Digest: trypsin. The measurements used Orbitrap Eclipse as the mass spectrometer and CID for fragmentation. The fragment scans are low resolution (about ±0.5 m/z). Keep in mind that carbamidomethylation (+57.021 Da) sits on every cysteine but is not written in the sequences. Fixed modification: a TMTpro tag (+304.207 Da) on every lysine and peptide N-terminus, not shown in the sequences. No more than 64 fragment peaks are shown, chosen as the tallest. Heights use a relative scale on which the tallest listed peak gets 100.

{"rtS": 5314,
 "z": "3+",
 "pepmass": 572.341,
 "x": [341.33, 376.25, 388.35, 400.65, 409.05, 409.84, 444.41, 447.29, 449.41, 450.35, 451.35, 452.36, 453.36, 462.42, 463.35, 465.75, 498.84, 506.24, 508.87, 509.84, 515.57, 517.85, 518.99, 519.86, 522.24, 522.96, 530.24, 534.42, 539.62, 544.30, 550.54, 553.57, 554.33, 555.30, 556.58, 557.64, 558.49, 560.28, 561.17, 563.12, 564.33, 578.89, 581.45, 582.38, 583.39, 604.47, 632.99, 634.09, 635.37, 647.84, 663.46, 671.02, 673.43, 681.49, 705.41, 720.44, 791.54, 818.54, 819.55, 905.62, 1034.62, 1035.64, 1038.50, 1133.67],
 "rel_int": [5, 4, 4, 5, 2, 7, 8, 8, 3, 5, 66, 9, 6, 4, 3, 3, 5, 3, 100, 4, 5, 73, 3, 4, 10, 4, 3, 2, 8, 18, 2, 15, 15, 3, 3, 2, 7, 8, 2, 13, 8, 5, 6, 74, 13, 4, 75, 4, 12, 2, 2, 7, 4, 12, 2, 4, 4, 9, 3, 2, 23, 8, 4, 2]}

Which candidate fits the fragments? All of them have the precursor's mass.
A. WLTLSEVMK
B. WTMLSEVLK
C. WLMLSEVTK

Answer: A (WLTLSEVMK). The counts of b and y ions that match are 13 for A, 3 for B and 3 for C.

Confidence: 0.99
Assigned peaks: b4²⁺ 409.84; b5-H2O²⁺ 444.41; y5²⁺ 449.41; y1 451.35; y1+i 452.36; b6-H2O²⁺ 508.87; b6²⁺ 517.85; y2 582.38; y2+i 583.39; b8²⁺ 632.99; y3-H2O 663.46; y3 681.49; b3 705.41; b4 818.54; b4+i 819.55; b5 905.62; b6 1034.62; b6+i 1035.64; b7 1133.67